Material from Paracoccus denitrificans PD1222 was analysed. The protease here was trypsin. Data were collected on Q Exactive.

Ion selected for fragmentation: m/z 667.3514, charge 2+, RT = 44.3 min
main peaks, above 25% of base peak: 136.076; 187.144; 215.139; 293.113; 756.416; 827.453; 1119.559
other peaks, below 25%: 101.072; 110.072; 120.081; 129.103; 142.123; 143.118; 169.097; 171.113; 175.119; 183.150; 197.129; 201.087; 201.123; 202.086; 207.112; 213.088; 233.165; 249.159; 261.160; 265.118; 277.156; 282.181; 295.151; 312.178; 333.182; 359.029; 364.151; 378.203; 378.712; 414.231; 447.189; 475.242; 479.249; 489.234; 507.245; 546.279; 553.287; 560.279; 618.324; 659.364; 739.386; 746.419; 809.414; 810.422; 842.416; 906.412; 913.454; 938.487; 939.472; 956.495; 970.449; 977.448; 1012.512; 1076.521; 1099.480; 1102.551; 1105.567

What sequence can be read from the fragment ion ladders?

Precursor: m/z 667.3514; charge: 2+; neutral mass: 1332.688 Da.

The y ladder begins at 19.018 (water plus a proton) and is read from the C-terminus:
y1 175.119: +156.101 = R
y2 312.178: +137.059 = H
y3 475.242: +163.064 = Y
y4 546.279: +71.037 = A
y5 659.364: +113.085 = L/I
y6 756.416: +97.052 = P
y7 827.453: +71.037 = A
y8 956.495: +129.042 = E
y9 1119.559: +163.064 = Y
From the final y ion to the whole peptide (MH+): 214.14 = a gap that may be L/I + T (this step gives no order)

Here is the b series, read from the N-terminus and starting from a proton (1.007):
b2 215.139: +214.132 = a gap that may be L/I + T (this step gives no order)
b3 378.203: +163.064 = Y
b4 507.245: +129.042 = E

Sequence with mass gaps: <214.132>YEAPLAYHR. Any L could be I.

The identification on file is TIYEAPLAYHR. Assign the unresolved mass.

TI accounts for the 214.132 gap (calc. 214.132).
Its calculated mass is 1332.683 Da, and the precursor gives 1332.688.

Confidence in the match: high, 99%
Peak labels: y1 = 175.119, y2 = 312.178, y3 = 475.242, y4 = 546.279, y5 = 659.364, y6 = 756.416, y6(2+) = 378.712, y7 = 827.453, y7(2+) = 414.231, y8 = 956.495, y9 = 1119.559, y9(2+) = 560.279, b2 = 215.139, b3 = 378.203, b4 = 507.245, y2-NH3 = 295.151, y6-NH3 = 739.386, y7-NH3 = 810.422, y8-H2O = 938.487, y8-NH3 = 939.472, b2-H2O = 197.129, b4-H2O = 489.234, a2 = 187.144, a4 = 479.249, AP internal = 169.097, EA internal = 201.087, IY-CO internal = 249.159, YE-CO internal = 265.118, IY internal = 277.156, APL internal = 282.181, YE internal = 293.113, YEA internal = 364.151, Imm-H = 110.072, Imm-Y = 136.076